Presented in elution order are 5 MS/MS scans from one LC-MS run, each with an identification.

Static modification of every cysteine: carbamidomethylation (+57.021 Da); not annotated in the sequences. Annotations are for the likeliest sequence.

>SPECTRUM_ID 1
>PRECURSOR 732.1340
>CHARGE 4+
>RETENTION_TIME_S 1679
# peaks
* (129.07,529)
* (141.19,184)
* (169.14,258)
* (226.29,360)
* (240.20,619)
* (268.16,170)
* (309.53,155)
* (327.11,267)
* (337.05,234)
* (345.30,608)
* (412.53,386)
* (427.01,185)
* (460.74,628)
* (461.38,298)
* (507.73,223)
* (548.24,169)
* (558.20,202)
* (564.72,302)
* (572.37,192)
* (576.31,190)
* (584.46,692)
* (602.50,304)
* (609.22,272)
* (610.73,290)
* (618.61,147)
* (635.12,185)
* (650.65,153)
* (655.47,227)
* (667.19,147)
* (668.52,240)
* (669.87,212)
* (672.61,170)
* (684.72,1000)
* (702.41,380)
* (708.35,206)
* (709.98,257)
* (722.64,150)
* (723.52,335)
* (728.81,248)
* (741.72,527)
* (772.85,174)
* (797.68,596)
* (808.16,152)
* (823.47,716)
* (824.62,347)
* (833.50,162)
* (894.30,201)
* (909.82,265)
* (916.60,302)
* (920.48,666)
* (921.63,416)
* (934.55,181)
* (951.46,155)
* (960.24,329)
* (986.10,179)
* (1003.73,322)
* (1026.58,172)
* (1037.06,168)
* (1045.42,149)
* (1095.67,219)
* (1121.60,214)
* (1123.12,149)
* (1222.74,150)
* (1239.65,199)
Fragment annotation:
345.30 → y3
584.46 → y6
655.47 → y7
823.47 → y9
412.53 → y9 2+
920.48 → y10
460.74 → y10 2+
909.82 → y29 3+
602.50 → b7
507.73 → b11 2+
1239.65 → b13
916.60 → b19 2+
960.24 → b20 2+
1003.73 → b21 2+
722.64 → y16-H2O 2+
240.20 → b3-NH3
1222.74 → b13-NH3
129.07 → b3 2+ or y1-H2O
684.72 → b14 2+ or y21-H2O 3+
824.62 → y9 iso1
921.63 → y10 iso1
Top candidate: KAGSGSNSPARPEQPKPAASSPPAAPAAPTK
Chance of being right: 99%
Elemental formula: C125H205N39O42 | Explained intensity: 48% | Cleavages seen: 11 of 30 | Specificity: one end was not made by the enzyme | Stretches of unproven order: K1-A2, G3-N7, S8-R11, P12-E13, Q14-A19, P23-A24, P26-A28, P29-K31

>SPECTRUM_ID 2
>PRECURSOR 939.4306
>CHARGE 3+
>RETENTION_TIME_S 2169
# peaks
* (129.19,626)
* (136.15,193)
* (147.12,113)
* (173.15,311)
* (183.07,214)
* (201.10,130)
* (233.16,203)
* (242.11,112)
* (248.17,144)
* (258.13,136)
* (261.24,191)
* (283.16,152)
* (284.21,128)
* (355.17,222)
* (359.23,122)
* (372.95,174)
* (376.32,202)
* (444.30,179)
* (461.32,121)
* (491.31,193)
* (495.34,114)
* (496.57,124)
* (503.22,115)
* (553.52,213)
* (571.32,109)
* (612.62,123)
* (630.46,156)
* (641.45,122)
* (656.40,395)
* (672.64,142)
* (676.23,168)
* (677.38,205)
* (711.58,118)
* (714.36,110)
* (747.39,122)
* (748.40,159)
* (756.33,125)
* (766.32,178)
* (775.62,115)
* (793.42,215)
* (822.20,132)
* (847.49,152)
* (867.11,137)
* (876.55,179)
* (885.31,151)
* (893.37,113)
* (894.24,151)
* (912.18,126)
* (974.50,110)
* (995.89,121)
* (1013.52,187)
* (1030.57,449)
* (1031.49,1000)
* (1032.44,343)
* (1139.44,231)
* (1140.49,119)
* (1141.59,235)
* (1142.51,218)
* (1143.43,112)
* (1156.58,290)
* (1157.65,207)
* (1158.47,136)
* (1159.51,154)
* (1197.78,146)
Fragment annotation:
147.12 → y1
248.17 → y2
376.32 → y3
491.31 → y4
677.38 → y6
748.40 → y7
1031.49 → y10
1159.51 → y11
201.10 → b2
258.13 → b3
444.30 → b5
1156.58 → b10
129.19 → y1-H2O
359.23 → y3-NH3
1013.52 → y10-H2O
1141.59 → y11-H2O
355.17 → b4-H2O
173.15 → a2
136.15 → Imm-Y
1032.44 → y10 iso1
1157.65 → b10 iso1
Top candidate: EAGDACFNKYPYLKQPGEAGEN[Deamidated]QTK
Chance of being right: 85%
Other possibilities: EAGDACFNKYPYLKQPGEAGENQ[Deamidated]TK - 5%
These differ only in where the modification sits.
Elemental formula: C122H182N32O43S | Explained intensity: 44% | Cleavages seen: 12 of 24 | Stretches of unproven order: E1-A2, D4-A5, C6-Y10, P11-K14, P16-E18, G20-E21

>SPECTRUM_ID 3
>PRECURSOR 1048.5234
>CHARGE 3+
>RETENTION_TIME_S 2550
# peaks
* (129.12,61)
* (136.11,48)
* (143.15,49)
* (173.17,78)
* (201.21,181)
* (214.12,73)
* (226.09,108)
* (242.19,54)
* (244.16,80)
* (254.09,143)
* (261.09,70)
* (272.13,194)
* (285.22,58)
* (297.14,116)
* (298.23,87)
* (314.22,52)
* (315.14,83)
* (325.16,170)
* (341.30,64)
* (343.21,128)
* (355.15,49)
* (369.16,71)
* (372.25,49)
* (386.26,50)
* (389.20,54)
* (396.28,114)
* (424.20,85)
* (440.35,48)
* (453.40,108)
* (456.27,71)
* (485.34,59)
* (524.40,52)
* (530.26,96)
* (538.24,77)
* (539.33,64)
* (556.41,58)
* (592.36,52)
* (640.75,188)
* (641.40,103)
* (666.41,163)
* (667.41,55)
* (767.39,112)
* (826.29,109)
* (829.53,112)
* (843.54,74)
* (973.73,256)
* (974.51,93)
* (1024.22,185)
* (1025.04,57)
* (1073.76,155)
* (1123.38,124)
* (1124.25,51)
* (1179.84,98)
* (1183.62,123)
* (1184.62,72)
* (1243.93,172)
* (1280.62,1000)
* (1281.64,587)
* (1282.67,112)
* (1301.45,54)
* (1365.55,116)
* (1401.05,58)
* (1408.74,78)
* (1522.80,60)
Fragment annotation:
530.26 → y4
829.53 → y7
1183.62 → y10
592.36 → y10 2+
1280.62 → y11
1408.74 → y12
1522.80 → y13
843.54 → y14 2+
973.73 → y16 2+
1024.22 → y17 2+
1073.76 → y18 2+
1123.38 → y19 2+
1179.84 → y20 2+
1243.93 → y22 2+
1301.45 → y23 2+
1365.55 → y25 2+
201.21 → b2
272.13 → b3
343.21 → b4
254.09 → b3-H2O
325.16 → b4-H2O
396.28 → b5-H2O
524.40 → b7-H2O
767.39 → b10-H2O
173.17 → a2
244.16 → a3
315.14 → a4
386.26 → a5
136.11 → Imm-Y
1184.62 → y10 iso1
1281.64 → y11 iso1
Top candidate: EAAAAGADGALVVTPYYNKPPQEGLEAHFR as its M+1 isotope
Chance of being right: 99%
Elemental formula: C141H212N38O44 | Explained intensity: 65% | Cleavages seen: 18 of 29 | Stretches of unproven order: E1-A2, G6-A7, G9-A10, P15-Y16, P21-E23, G24-E26, A27-R30

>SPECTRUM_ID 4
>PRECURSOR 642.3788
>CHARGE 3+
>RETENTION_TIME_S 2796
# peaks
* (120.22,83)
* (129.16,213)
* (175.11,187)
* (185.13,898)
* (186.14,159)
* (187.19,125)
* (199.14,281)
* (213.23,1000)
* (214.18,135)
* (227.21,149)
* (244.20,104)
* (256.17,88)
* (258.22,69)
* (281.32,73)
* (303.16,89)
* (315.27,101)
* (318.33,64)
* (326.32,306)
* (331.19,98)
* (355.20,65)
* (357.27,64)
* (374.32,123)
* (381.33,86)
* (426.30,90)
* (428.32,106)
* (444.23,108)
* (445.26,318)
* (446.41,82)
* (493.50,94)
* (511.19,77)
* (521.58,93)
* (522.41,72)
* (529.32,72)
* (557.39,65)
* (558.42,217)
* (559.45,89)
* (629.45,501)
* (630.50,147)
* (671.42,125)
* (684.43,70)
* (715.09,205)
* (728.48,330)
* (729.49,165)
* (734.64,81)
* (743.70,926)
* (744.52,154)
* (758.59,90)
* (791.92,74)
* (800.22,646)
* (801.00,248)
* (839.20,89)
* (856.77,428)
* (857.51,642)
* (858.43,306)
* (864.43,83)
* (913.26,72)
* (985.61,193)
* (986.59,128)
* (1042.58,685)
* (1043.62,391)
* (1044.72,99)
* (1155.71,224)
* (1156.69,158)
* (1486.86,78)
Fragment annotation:
175.11 → y1
303.16 → y2
374.32 → y3
445.26 → y4
558.42 → y5
629.45 → y6
315.27 → y6 2+
728.48 → y7
857.51 → y8
985.61 → y9
493.50 → y9 2+
1042.58 → y10
1155.71 → y11
671.42 → y13 2+
715.09 → y14 2+
743.70 → y15 2+
800.22 → y16 2+
856.77 → y17 2+
913.26 → y18 2+
213.23 → b2
326.32 → b3
357.27 → y3-NH3
734.64 → y15-H2O 2+
185.13 → a2
446.41 → y4 iso1
559.45 → y5 iso1
630.50 → y6 iso1
729.49 → y7 iso1
858.43 → y8 iso1
986.59 → y9 iso1
1043.62 → y10 iso1
1156.69 → y11 iso1
Top candidate: VLLLGSGELGKEVAIAAQR as its M+1 isotope
Chance of being right: 99%
Elemental formula: C85H150N24O26 | Explained intensity: 74% | Cleavages seen: 17 of 18 | Stretches of unproven order: G7-E8

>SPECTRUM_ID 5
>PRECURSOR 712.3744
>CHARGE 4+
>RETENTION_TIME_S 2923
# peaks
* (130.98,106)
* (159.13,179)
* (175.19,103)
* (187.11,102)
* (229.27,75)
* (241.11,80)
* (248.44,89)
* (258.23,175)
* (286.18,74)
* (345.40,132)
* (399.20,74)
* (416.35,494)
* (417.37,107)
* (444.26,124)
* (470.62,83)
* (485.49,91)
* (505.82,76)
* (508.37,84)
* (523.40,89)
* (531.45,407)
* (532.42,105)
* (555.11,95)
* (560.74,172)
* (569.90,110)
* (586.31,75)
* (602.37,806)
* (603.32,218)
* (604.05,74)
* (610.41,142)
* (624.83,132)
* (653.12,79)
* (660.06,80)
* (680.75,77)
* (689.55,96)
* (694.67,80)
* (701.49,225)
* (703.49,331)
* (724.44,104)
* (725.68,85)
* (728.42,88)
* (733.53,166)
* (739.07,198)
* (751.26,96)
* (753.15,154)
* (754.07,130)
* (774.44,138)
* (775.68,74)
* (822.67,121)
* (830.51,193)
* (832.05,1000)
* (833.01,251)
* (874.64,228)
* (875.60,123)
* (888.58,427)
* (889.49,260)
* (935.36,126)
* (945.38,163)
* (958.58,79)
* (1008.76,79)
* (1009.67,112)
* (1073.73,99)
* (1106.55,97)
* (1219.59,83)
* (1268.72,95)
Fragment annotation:
175.19 → y1
345.40 → y3
416.35 → y4
531.45 → y5
602.37 → y6
701.49 → y7
830.51 → y8
958.58 → y9
159.13 → b2
444.26 → b5
1268.72 → b13
703.49 → b14 2+
739.07 → b15 2+
774.44 → b16 2+
832.05 → b17 2+
888.58 → b18 2+
945.38 → b19 2+
1073.73 → b21 2+
229.27 → y2-NH3
399.20 → y4-NH3
694.67 → b14-H2O 2+
586.31 → a7
417.37 → y4 iso1
532.42 → y5 iso1
603.32 → y6 iso1
Top candidate: GTGEVLGAHIYGLHAADLIQEVAN[Deamidated]AVAR
Chance of being right: 98%
Elemental formula: C125H200N36O40 | Explained intensity: 57% | Cleavages seen: 16 of 27 | Stretches of unproven order: G1-T2, G3-V5, L6-L13, V26-A27

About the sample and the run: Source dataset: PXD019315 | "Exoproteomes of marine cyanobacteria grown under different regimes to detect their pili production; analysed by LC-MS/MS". The material is from Synechococcus sp. Culture supernatants filtered (0.22 µm) and TCA-precipitated; cell pellets in LDS buffer; short SDS-PAGE, in-gel trypsin digestion; nanoLC (Ultimate 3000) Orbitrap Fusion MS/MS; MaxQuant LFQ. Recorded for this sample: strain: WH7803; genotype: wild type; medium: ASW medium. Enzyme used for proteolysis: trypsin. Note that the data were acquired on Orbitrap Fusion with HCD fragmentation. MS2 resolution: low (0.5 m/z tolerance).